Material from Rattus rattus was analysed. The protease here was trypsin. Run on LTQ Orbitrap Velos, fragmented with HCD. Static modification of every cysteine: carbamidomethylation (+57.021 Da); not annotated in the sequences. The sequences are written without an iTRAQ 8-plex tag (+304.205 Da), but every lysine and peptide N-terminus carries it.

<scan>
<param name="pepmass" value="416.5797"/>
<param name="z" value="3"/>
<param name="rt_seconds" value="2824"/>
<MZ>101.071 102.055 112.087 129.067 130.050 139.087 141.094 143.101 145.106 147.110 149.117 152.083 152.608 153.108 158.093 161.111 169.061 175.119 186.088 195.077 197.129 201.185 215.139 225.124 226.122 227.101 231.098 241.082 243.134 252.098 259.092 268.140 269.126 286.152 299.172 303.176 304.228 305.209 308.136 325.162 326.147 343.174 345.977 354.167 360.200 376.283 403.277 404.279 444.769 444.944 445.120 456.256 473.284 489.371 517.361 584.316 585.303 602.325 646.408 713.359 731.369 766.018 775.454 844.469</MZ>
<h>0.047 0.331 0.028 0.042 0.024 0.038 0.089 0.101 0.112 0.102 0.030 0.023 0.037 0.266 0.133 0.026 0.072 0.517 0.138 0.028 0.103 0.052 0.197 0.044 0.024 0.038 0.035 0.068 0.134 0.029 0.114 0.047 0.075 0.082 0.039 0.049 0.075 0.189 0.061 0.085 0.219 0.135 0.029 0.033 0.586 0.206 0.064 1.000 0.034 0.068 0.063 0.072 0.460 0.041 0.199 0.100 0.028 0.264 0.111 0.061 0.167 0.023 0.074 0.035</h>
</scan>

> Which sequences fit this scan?
VLEELGQR
Estimated confidence: very strong

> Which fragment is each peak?
101.07 [Q immonium] | 102.06 [E immonium] | 112.09 [R-NH3 immonium] | 158.09 [y1-NH3+] | 175.12 [y1+] | 186.09 [int GQ] | 215.14 [int LE-CO] | 225.12 [int LE-H2O] | 231.10 [int EE-CO] | 241.08 [int EE-H2O] | 243.13 [int LE] | 259.09 [int EE] | 286.15 [y2-NH3+] | 299.17 [int LGQ] | 303.18 [y2+] | 305.21 [tag ion] | 343.17 [y3-NH3+] | 360.20 [y3+] | 376.28 [a1+] | 404.28 [b1+] | 456.26 [y4-NH3+] | 473.28 [y4+] | 489.37 [a2+] | 517.36 [b2+] | 584.32 [y5-H2O+] | 585.30 [y5-NH3+] | 602.33 [y5+] | 646.41 [b3+] | 713.36 [y6-H2O+] | 731.37 [y6+] | 775.45 [b4+]

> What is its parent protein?
Heat shock protein 105 kDa (Hsph1, Q66HA8, Rattus norvegicus), residues 716 to 723.